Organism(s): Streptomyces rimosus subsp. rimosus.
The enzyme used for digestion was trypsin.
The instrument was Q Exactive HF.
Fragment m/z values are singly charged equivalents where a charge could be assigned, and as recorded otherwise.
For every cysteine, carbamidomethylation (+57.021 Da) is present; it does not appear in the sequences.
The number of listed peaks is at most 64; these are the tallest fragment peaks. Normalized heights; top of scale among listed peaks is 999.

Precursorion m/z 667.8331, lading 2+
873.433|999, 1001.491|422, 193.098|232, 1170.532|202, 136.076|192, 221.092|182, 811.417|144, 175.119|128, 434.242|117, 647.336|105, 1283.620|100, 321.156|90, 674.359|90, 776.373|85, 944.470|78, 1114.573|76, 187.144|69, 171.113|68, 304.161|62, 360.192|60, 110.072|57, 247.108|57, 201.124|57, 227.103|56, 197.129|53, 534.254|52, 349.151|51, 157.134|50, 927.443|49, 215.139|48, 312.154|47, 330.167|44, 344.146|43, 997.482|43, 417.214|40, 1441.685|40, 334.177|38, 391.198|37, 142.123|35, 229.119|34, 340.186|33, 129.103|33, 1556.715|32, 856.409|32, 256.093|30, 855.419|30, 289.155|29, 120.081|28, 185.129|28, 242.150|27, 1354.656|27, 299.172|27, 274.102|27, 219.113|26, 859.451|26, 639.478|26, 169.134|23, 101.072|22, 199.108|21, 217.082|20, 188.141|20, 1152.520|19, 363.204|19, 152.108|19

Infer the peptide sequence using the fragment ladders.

The precursor, m/z 667.8331 with charge state 2+, has neutral mass 1333.652 Da.

y series, C-terminal end first, starting from the mass of water plus a proton (19.018):
y1 175.119: +156.101 = R
y2 304.161: +129.042 = E
y4 534.254: +230.093 = a gap that could be E + T, or M + V
y5 647.336: +113.082 = L/I
y6 776.373: +129.037 = E
y7 873.433: +97.060 = P
y8 944.470: +71.037 = A
y9 1001.491: +57.021 = G
y10 1114.573: +113.082 = L/I
Delta (MH+ - last y): 220.09 = a gap that could be G + Y

b series, read from the N-terminus, beginning at a proton (1.007):
b2 221.092: +220.085 = a gap that could be G + Y
b3 334.177: +113.085 = L/I
b4 391.198: +57.021 = G

The steps fix [220.085 Da]LGAPEL[230.093 Da]ER, where a mass stands for residues that they leave open. Leu and Ile weigh the same, so both are written L.

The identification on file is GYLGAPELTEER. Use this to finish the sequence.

GY weighs 220.085, for the gap of 220.085.
TE weighs 230.090, for the gap of 230.093.
Calculated mass 1333.651 Da; observed 1333.652 Da.

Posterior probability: 99%
Fragment matches: {"Imm-Y": 136.076, "int LG": 171.113, "y1+": 175.119, "int LT-CO": 187.144, "a2+": 193.098, "int LT-H2O": 197.129, "int PE-CO": 199.108, "int LT": 215.139, "b2+": 221.092, "int PE": 227.103, "int LGA": 242.150, "y2+": 304.161, "b3+": 334.177, "int PEL": 340.186, "a4+": 363.204, "b4+": 391.198, "y4+": 534.254, "y5+": 647.336, "y6+": 776.373, "y7-H2O+": 855.419, "y7-NH3+": 856.409, "y7+": 873.433, "y8-NH3+": 927.443, "y8+": 944.470, "y9+": 1001.491, "y10+": 1114.573}